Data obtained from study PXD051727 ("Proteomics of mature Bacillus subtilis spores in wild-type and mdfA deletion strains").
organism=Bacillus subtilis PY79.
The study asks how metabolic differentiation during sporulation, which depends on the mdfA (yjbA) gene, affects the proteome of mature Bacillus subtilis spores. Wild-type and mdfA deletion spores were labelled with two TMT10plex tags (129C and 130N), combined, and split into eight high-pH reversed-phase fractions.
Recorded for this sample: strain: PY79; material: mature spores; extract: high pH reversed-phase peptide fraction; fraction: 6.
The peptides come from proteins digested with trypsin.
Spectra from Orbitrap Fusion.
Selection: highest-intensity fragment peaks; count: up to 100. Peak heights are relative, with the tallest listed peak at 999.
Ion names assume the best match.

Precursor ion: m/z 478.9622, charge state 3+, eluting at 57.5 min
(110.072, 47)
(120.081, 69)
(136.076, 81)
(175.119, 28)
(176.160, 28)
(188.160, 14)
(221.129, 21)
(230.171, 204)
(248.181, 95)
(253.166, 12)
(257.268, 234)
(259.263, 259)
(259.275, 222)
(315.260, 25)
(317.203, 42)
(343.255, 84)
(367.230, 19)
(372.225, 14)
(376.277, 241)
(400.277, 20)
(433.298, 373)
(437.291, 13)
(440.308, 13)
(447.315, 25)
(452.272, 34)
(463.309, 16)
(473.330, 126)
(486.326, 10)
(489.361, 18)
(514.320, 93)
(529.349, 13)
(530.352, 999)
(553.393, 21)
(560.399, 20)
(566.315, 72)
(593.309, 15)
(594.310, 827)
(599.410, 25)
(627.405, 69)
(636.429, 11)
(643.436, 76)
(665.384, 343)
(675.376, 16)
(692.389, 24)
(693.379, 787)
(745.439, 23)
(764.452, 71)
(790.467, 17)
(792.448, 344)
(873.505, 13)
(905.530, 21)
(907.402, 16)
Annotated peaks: y1 +K(+229.16) (376.277) | y2 +G (433.298) | y3 +P (530.352) | y4 +I (643.436) | b1 +(+229.16)-S (317.203) | b3 +YN (594.310) | b4 +V (693.379) | b5 +V (792.448) | b6 +I (905.530) | a2 (452.272) | a3 (566.315) | a4 (665.384) | a5 (764.452) | immonium Y (136.076) | cleaved tag (230.171)
Peptide candidates:
  (+229.16)-SYNVVIPGK(+229.16) [0.99]
Modifications: a TMT 6/10/11-plex tag on the N-terminus and a TMT 6/10/11-plex tag on K9
Chemical formula: C61[13C]8H113N13[15N]2O17
Precursor mass error: -0.0 ppm
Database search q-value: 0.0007
Precursor neutral mass: 1433.865 Da